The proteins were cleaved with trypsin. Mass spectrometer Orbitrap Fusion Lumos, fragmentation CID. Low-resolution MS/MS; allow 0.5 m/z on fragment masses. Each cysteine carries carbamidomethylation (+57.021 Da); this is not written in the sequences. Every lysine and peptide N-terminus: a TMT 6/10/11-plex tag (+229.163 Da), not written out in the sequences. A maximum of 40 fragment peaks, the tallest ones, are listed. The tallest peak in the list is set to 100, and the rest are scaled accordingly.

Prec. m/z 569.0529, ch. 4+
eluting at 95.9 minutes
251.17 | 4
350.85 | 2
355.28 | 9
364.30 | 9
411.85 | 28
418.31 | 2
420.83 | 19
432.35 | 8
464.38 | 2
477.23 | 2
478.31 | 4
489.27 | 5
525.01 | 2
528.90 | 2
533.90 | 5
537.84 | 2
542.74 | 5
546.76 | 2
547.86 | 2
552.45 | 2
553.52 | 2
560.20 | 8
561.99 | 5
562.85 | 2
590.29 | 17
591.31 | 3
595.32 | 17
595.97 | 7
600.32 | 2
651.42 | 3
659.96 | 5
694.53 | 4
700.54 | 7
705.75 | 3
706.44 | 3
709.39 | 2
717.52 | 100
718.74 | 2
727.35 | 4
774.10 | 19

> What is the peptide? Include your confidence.
KLYPNDEDIHTANER
Reliability: high, 99%

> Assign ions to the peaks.
b2++ (350.85) | y6++ (364.30) | y7-H2O++ (411.85) | y7++ (420.83) | y8++ (478.31) | y4+ (489.27) | y9++ (542.74) | y5+ (590.29) | y5+ isotope (591.31) | b6++ (595.32) | b7++ (659.96) | b2+ (700.54) | y12++ (705.75) | b8++ (717.52) | y6+ (727.35) | b9++ (774.10)

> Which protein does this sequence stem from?
Argininosuccinate lyase (Asl, P20673), residues 80 to 94.

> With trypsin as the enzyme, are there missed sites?
Yes: after K1 (1 in all).

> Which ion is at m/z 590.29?
What appears at m/z 590.29 is y5+, namely the last 5 residues (TANER), charge 1+.